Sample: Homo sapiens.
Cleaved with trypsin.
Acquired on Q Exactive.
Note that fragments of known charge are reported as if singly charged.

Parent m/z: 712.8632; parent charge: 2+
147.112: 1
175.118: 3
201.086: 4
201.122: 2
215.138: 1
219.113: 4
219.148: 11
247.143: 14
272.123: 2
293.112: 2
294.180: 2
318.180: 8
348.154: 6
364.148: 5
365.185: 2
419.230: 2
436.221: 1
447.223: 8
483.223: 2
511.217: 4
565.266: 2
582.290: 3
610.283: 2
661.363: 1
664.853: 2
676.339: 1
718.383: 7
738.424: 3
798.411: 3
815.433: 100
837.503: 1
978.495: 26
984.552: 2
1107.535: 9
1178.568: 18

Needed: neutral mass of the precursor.
A neutral mass of 1423.712 Da follows from (m/z − 1.00728) × 2.

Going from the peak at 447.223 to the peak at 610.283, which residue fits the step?
The residue mass of tyrosine (Y) is 163.063, which matches the gap of 163.060.

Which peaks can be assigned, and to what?
175.118,y1
661.363,y6
718.383,y7
815.433,y8
978.495,y9
1107.535,y10
1178.568,y11
247.143,b2
318.180,b3
447.223,b4
610.283,b5
798.411,y8-NH3
219.148,a2
419.230,a4
582.290,a5
201.086,internal-AE
219.113,internal-FA
293.112,internal-EY
348.154,internal-FAE
364.148,internal-AEY
511.217,internal-FAEY

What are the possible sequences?
VFAEYPGSSAQLR, very strong

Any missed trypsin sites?
There are none.

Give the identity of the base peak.
What appears at m/z 815.433 is y8, namely the last 8 residues (PGSSAQLR), charge 1+.

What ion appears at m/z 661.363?
That peak, m/z 661.363, is y6: the last 6 residues (SSAQLR), charge 1+.